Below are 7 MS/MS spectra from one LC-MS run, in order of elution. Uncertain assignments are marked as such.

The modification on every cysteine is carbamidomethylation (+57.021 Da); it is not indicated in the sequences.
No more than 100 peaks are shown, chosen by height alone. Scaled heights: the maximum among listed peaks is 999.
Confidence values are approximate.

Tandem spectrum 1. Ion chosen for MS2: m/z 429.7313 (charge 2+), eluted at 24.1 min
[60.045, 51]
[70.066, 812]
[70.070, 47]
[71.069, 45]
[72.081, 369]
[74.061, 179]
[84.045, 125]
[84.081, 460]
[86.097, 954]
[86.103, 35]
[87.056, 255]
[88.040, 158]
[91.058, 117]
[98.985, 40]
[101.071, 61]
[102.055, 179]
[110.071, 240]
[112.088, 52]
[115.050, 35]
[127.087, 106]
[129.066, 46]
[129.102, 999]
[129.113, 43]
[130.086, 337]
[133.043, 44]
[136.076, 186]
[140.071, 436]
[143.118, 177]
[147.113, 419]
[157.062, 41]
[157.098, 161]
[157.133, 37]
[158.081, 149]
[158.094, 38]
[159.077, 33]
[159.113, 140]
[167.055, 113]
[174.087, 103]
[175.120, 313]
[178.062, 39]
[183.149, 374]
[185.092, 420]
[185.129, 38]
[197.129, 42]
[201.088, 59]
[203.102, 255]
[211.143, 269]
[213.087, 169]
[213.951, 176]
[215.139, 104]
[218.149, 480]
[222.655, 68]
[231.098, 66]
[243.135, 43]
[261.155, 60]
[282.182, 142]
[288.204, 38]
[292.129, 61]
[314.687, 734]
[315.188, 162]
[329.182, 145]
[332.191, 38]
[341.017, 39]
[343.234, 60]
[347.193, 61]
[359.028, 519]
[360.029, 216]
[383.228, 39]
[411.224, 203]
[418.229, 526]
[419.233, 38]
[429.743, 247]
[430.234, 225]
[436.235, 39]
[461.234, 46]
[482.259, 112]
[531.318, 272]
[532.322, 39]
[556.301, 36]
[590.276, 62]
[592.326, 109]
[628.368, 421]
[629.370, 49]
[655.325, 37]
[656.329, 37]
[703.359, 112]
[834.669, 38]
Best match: ETPLAEAK
Confidence: very likely, 95%
Mass error: -1.6 ppm | Cleavages seen: 6 of 7 | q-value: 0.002 | From protein: Alanine--tRNA ligase (DPMN_169393, A0A9D4DV47)
Identified fragments:
immonium P	70.066
immonium P 13C	71.069
immonium T	74.061
immonium E-H2O	84.045
immonium K-NH3	84.081
immonium L/I	86.097
a1	102.055
y1-H2O	129.102
y1-NH3	130.086
y1	147.113
a2	203.102
b2-H2O	213.087
y2	218.149
b2	231.098
internal PLA	282.182
y6²⁺	314.687
y6²⁺ 13C	315.188
y3-H2O	329.182
y3	347.193
internal TPLA	383.228
internal PLAE	411.224
y4	418.229
y4 13C	419.233
internal PLAEA	482.259
y5	531.318
y5 13C	532.322
y6	628.368
y6 13C	629.370

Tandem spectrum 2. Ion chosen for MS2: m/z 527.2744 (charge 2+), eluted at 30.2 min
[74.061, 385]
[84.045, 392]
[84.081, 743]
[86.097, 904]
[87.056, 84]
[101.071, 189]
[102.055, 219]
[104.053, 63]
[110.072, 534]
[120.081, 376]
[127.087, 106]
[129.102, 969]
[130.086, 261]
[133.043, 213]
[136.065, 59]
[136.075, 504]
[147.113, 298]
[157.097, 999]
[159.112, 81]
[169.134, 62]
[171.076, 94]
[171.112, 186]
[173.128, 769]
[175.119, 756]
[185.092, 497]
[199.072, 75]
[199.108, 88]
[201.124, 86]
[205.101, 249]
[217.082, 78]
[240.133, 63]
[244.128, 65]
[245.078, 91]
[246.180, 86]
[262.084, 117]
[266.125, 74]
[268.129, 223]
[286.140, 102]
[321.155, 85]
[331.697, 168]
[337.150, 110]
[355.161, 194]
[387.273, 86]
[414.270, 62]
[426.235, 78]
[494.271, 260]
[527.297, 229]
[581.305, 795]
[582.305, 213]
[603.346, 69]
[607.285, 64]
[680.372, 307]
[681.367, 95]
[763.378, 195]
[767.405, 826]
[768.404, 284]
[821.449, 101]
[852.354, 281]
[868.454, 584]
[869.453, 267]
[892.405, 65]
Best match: none found

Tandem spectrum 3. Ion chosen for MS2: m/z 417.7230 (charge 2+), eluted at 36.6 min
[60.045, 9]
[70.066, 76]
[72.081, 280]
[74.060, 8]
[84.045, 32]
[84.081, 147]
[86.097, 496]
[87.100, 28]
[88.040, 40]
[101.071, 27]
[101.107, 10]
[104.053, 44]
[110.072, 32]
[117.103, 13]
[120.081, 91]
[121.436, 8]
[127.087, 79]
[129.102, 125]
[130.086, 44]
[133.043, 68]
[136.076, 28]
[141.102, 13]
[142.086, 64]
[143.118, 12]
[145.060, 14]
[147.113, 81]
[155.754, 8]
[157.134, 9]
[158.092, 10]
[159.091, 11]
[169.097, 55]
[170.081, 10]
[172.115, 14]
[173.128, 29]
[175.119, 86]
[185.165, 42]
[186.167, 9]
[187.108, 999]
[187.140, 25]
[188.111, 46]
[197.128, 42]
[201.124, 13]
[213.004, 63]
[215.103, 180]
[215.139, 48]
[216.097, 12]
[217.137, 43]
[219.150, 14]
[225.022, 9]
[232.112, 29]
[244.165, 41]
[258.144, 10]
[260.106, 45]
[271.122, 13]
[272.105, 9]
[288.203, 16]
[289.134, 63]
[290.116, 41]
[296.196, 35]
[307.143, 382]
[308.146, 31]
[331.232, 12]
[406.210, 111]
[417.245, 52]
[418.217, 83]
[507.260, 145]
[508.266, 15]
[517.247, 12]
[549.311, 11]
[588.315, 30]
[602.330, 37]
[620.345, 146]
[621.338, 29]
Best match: DVLTVCK
Confidence: very likely, 90%
Mass error: -0.3 ppm | Cleavages seen: 5 of 6 | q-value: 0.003 | From protein: ATP synthase subunit gamma (DPMN_016351, A0A9D4N9K0)
Identified fragments:
immonium V	72.081
immonium T	74.060
immonium K-NH3	84.081
immonium L/I	86.097
immonium L/I 13C	87.100
a1	88.040
immonium K	101.107
y1-H2O	129.102
y1-NH3	130.086
immonium C(cam)	133.043
y1	147.113
internal TV-CO	173.128
a2	187.108
a2 13C	188.111
internal LT-H2O	197.128
internal TV	201.124
b2	215.103
internal LT	215.139
internal VC-CO	232.112
internal VC	260.106
y2-H2O	289.134
y2-NH3	290.116
y2	307.143
y2 13C	308.146
y3	406.210
y4	507.260
y4 13C	508.266
y5-H2O	602.330
y5	620.345

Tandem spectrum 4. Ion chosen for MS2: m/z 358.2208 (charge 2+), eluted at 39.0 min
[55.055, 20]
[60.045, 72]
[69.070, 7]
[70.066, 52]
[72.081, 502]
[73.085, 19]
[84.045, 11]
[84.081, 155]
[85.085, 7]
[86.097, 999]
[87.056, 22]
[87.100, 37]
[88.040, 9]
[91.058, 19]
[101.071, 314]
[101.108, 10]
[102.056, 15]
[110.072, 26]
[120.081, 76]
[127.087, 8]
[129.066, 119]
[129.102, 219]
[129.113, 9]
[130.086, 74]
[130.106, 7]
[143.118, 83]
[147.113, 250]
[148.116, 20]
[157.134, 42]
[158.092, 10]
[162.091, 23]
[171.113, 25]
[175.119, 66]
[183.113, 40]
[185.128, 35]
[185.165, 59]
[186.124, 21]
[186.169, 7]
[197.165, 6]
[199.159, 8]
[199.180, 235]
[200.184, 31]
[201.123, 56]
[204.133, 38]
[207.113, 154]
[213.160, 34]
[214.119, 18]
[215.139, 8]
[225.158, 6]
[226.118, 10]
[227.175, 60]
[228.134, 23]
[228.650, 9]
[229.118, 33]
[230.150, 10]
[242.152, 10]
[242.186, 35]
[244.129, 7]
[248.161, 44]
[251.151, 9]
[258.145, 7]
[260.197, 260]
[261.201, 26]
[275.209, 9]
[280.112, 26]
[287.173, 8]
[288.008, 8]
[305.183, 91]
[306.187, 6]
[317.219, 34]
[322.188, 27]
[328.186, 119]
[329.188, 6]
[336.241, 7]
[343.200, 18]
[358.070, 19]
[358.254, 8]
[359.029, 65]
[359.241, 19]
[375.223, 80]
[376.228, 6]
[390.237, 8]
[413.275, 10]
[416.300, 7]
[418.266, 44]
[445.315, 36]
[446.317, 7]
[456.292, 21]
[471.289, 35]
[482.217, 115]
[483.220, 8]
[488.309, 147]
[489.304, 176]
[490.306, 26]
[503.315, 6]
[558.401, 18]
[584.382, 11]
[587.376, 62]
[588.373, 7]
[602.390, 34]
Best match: GAVLDIK
Confidence: likely, 80%
Identified fragments:
immonium V	72.081
immonium V 13C	73.085
immonium K-NH3	84.081
immonium K-NH3 13C	85.085
immonium L/I	86.097
immonium L/I 13C	87.100
immonium D	88.040
a2	101.071
immonium K	101.108
b2	129.066
y1-H2O	129.102
y1-NH3	130.086
y1-H2O 13C	130.106
internal AV-CO	143.118
y1	147.113
y1 13C	148.116
internal AV	171.113
internal VL-CO	185.165
internal VL-CO 13C	186.169
internal LD-CO	201.123
internal VL	213.160
b3	228.134
internal LD	229.118
y2-H2O	242.186
y2	260.197
y2 13C	261.201
internal VLD	328.186
internal VLD 13C	329.188
y3	375.223
y3 13C	376.228
y4	488.309
y5	587.376

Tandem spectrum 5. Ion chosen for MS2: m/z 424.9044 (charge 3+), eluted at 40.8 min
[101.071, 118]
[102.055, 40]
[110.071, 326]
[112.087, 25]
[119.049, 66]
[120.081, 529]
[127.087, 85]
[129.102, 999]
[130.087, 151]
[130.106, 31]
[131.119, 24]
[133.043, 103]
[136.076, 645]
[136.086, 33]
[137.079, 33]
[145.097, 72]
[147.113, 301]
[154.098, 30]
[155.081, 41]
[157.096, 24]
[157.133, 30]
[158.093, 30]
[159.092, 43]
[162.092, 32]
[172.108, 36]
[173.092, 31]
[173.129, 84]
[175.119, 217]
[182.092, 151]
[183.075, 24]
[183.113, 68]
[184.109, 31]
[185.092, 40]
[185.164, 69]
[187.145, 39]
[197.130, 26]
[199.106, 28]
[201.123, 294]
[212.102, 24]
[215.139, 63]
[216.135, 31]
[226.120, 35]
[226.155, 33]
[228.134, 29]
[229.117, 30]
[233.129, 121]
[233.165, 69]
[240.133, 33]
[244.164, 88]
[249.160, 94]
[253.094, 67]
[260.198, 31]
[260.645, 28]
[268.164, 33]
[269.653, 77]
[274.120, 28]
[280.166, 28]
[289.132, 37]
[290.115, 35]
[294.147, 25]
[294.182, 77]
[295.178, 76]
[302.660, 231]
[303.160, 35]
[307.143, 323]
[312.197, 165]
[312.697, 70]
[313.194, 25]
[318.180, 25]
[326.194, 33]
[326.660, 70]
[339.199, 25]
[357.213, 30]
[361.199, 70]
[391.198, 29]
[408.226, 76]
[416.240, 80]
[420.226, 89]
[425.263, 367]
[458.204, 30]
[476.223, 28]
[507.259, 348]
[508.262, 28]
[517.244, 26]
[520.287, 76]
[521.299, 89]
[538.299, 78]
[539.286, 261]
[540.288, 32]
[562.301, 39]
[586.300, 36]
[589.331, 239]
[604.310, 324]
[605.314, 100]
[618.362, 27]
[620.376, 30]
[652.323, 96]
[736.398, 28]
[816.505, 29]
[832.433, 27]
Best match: QAIKDLPSLCK
Confidence: near certain, 98%
Mass error: +0.5 ppm | Cleavages seen: 6 of 10 | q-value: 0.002 | From protein: Apoptosis inhibitor 5 (DPMN_007104, A0A9D4RW05)
Identified fragments:
a1	101.071
y1-H2O	129.102
y1-NH3	130.087
y1-H2O 13C	130.106
immonium C(cam)	133.043
y1	147.113
a2	172.108
b2-H2O	182.092
b2-NH3	183.075
b5-H2O²⁺	269.653
y2-H2O	289.132
y2-NH3	290.115
y5-NH3²⁺	294.147
b3-H2O	295.178
y5²⁺	302.660
y5²⁺ 13C	303.160
y2	307.143
b6-H2O²⁺	326.194
internal IKD	357.213
y3	420.226
internal PSLC	458.204
y4	507.259
y4 13C	508.262
b5-H2O	538.299
b5-NH3	539.286
b5-NH3 13C	540.288
y5-H2O	586.300
y5	604.310
y5 13C	605.314
y7	832.433

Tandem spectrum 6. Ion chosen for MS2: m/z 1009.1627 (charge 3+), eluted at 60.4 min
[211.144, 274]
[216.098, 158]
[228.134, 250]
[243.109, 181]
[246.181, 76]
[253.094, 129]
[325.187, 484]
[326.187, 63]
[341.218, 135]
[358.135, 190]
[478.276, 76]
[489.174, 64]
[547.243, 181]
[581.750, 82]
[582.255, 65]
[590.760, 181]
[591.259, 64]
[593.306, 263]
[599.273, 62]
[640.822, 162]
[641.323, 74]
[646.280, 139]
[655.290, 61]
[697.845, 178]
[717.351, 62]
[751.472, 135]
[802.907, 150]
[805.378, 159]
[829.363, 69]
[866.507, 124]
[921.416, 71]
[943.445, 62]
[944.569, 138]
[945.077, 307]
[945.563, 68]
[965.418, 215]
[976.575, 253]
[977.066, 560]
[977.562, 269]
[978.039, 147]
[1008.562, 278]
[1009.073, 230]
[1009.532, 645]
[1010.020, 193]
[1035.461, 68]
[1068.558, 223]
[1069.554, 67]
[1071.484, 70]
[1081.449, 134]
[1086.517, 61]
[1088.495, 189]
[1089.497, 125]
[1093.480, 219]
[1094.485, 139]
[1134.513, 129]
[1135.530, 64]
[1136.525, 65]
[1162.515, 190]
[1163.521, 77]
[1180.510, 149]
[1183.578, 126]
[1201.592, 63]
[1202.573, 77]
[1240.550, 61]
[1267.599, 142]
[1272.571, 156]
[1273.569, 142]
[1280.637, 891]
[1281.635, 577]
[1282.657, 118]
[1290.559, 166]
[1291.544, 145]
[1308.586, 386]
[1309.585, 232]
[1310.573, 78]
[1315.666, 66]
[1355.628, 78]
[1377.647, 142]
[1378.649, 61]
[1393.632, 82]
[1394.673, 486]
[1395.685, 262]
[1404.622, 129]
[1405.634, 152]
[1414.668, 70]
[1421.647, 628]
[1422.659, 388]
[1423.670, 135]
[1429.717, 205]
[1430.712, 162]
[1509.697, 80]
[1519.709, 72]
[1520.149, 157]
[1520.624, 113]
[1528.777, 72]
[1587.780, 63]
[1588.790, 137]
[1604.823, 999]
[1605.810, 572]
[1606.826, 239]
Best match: not identified

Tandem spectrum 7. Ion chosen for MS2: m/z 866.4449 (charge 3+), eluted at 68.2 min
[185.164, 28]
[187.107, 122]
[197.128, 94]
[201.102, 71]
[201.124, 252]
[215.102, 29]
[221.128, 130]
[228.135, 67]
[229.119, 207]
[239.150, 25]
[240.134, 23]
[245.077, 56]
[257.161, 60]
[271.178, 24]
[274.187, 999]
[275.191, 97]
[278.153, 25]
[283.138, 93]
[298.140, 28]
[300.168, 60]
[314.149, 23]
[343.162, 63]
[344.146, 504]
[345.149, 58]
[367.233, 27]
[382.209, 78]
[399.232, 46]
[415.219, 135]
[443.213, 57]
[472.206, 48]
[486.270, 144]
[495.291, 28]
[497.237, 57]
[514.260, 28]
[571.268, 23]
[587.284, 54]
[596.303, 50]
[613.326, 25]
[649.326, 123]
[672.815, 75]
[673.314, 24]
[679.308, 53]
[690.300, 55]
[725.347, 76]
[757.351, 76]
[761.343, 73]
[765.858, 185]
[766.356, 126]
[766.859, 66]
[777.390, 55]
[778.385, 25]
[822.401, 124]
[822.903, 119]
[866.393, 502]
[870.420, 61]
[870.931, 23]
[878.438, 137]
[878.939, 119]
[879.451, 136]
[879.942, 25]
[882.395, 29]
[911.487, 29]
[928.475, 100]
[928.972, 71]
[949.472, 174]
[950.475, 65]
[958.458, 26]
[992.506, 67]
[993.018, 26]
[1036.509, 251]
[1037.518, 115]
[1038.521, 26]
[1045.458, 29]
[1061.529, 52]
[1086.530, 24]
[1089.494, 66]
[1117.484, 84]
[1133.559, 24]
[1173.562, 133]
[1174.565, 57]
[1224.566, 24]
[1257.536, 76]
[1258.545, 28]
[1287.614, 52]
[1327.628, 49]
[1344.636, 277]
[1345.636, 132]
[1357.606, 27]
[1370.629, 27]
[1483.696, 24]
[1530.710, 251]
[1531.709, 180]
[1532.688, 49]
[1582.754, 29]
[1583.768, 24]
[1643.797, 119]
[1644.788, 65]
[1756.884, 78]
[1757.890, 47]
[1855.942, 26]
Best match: none found

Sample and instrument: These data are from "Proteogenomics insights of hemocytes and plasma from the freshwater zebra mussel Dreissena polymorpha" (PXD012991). Sample source (organism): Dreissena polymorpha. Digestion of the proteins employed trypsin. Spectra from Q Exactive.